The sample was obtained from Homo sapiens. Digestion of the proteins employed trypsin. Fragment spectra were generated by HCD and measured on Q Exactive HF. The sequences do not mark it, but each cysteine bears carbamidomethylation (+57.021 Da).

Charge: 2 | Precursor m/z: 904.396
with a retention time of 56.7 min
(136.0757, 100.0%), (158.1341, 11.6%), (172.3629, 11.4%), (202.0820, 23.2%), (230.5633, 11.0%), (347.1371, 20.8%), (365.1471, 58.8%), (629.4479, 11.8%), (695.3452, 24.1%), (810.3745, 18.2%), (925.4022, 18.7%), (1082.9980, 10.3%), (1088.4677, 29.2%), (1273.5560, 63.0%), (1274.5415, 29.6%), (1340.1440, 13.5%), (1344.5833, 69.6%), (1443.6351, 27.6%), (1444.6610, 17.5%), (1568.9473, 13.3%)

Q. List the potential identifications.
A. NSYVAGQYDDAASYQR
Probability correct: 99%

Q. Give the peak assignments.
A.
y6	695.3452
y7	810.3745
y8	925.4022
y9	1088.4677
y11	1273.5560
y12	1344.5833
y13	1443.6351
b2	202.0820
b3	365.1471
b3-H2O	347.1371
imm Y	136.0757

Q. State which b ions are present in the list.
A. b2 and b3.

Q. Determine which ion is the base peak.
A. The signal at m/z 136.0757 is annotated imm Y: the immonium ion of tyrosine.

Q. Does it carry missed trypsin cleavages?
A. No, none.